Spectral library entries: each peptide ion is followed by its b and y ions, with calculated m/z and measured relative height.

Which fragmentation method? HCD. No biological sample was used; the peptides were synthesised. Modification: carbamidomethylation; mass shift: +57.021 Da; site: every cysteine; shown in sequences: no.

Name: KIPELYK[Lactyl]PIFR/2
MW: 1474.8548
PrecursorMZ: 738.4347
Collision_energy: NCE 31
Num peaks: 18
175.119 523 y1
242.186 171 b2
322.187 76 y2
366.724 8 y5^2+
448.255 29 y6^2+
468.282 124 b4
504.797 77 y7^2+
532.324 488 y4
569.319 81 y8^2+
617.845 894 y9^2+
674.387 76 y10^2+
732.440 313 y5
895.504 642 y6
1008.588 563 y7
1041.598 15 b8
1137.630 142 y8
1234.683 999 y9
1347.767 62 y10

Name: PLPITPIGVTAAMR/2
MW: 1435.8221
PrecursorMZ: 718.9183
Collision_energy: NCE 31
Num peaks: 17
175.119 479 y1
211.144 615 b2
308.197 70 b3
421.281 31 b4
458.258 160 y9^2+
508.781 166 y10^2+
522.329 73 b5
549.281 84 y5
613.850 98 y12^2+
648.350 76 y6
670.392 8 y13^2+
705.371 169 y7
818.455 18 y8
915.508 999 y9
1016.556 389 y10
1129.640 96 y11
1226.693 300 y12

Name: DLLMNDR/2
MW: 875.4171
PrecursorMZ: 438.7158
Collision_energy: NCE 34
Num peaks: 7
175.119 562 y1
229.118 355 b2
290.146 28 y2
342.202 24 b3
404.189 345 y3
535.229 981 y4
648.313 999 y5

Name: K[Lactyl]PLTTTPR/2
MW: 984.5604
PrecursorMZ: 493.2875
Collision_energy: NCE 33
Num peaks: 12
175.119 179 y1
272.172 58 y2
298.176 169 b2
373.219 48 y3
393.229 264 y7^2+
411.260 220 b3
474.267 165 y4
512.308 16 b4
575.315 683 y5
688.399 590 y6
714.403 9 b6
785.452 999 y7

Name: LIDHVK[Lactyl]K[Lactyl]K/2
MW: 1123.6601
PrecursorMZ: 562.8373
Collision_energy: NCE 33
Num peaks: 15
147.113 210 y1
227.175 132 b2
342.202 144 b3
347.229 347 y2
392.240 499 y5^2+
449.753 714 y6^2+
479.261 121 b4
506.295 287 y7^2+
547.345 540 y3
646.413 399 y4
778.446 182 b6
783.472 492 y5
898.499 999 y6
978.562 96 b7
1011.583 122 y7

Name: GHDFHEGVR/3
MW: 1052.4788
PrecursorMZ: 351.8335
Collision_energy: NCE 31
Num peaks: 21
175.119 775 y1
195.088 588 b2
230.629 10 y4^2+
274.187 197 y2
297.625 292 b5^2+
299.159 644 y5^2+
310.115 340 b3
331.209 863 y3
362.146 76 b6^2+
372.693 330 y6^2+
390.657 16 b7^2+
430.206 409 y7^2+
457.183 122 b4
460.251 999 y4
498.736 37 y8^2+
594.242 82 b5
597.310 193 y5
723.284 14 b6
744.379 22 y6
780.306 3 b7
859.406 2 y7

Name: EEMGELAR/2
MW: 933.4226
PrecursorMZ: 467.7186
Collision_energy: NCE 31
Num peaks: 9
175.119 468 y1
246.156 262 y2
259.092 196 b2
338.676 51 y6^2+
359.240 428 y3
488.283 122 y4
545.304 999 y5
676.345 648 y6
805.387 51 y7